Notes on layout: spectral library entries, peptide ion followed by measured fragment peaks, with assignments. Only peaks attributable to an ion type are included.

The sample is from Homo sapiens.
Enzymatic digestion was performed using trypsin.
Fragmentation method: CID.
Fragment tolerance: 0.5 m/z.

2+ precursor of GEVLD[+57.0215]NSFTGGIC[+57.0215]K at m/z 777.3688
mz=286.24 int=14 b3
mz=307.30 int=16 y2
mz=477.23 int=13 y4
mz=534.32 int=42 y5
mz=535.46 int=9 y5 M+1
mz=571.36 int=15 b5
mz=635.25 int=100 y11++ or y6
mz=668.42 int=10 b6-NH3
mz=684.66 int=51 y12++
mz=749.28 int=12 y13++
mz=754.39 int=10 b7-H2O
mz=755.48 int=25 b7-NH3
mz=756.41 int=15 b7-NH3 M+1
mz=764.59 int=8 y7-H2O
mz=768.76 int=70 precursor-H2O++
mz=869.68 int=39 y8
mz=870.60 int=19 y8 M+1
mz=902.61 int=19 b8-NH3
mz=983.64 int=39 y9
mz=984.67 int=21 y9 M+1
mz=1003.61 int=14 b9-NH3
mz=1004.71 int=8 b9-NH3 M+1
mz=1020.69 int=11 b9
mz=1155.67 int=55 y10
mz=1156.67 int=30 y10 M+1
mz=1230.73 int=13 b12-NH3
mz=1247.71 int=14 b12
mz=1268.73 int=26 y11
mz=1269.80 int=13 y11 M+1
Match confidence: fairly high